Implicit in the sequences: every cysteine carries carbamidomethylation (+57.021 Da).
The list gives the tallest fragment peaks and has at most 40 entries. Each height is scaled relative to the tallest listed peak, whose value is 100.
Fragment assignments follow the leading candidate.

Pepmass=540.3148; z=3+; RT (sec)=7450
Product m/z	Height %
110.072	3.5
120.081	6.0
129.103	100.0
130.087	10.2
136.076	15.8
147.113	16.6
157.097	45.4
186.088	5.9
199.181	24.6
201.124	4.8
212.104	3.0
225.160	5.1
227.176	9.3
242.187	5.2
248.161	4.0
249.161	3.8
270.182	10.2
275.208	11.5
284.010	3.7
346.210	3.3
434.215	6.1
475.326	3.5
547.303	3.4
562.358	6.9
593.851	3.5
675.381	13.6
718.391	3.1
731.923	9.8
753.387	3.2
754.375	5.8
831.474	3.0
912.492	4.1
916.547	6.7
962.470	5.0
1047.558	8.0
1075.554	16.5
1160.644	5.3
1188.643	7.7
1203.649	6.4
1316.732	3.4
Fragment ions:
147.113  y1
275.208  y2
475.326  y4
562.358  y5
916.547  y9
593.851  y11++
675.381  y12++
731.923  y13++
157.097  b1
270.182  b2
130.087  y1-NH3
129.103  a1
242.187  a2
201.124  internal TV
434.215  internal YNR
547.303  internal LYNR
136.076  imm. Y
Interpretation: [Carbamyl]-LLYNRPGTVSSLKK (99%)
PTMs: carbamylation on the N-terminus
Molecular formula: C72H123N21O21
Mass error: +1.4 ppm
Bonds covered: 8 of 13
Protein's organism: Homo sapiens
Neutral mass: 1617.923 Da

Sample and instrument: Taxonomy: Homo sapiens. Sample conditions: strain: HEK293T; material: cells; method: Q Exactive, data-dependent MS/MS. Protease used: trypsin. Fragmentation was done with HCD.